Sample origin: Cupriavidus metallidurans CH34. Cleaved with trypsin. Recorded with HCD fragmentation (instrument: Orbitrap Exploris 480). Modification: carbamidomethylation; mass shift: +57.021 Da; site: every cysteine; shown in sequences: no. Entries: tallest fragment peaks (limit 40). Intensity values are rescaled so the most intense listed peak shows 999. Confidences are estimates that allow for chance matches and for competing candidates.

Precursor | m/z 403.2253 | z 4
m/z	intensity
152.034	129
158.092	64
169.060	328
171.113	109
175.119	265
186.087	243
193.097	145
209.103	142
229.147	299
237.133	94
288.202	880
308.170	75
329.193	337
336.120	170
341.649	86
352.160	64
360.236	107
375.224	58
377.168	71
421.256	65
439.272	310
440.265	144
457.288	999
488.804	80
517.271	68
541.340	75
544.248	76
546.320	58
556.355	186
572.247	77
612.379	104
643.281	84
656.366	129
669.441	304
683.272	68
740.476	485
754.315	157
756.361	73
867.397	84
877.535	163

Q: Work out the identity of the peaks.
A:
* 360.24 = y3 +GRK
* 457.29 = y4 +P
* 229.15 = y4++
* 556.36 = y5 +V
* 669.44 = y6 +L
* 740.48 = y7 +A
* 877.54 = y8 +H
* 439.27 = y8++
* 488.80 = y9++ +V
* 546.32 = y10++ +D
* 656.37 = y12++ +GY
* 171.11 = b2 +IG
* 440.27 = y4-NH3
* 158.09 = internal-GQ-CO
* 186.09 = internal-GQ
* 209.10 = internal-HA
* 237.13 = internal-VH
* 308.17 = internal-VHA
* 336.12 = internal-GYD
* 352.16 = internal-DVH
* 421.26 = internal-VHAL

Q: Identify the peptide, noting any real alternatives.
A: IGQGYDVHALVPGRK (0.99)

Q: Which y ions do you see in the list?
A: y3, y4, y5, y6, y7, y8, y9, y10 and y12.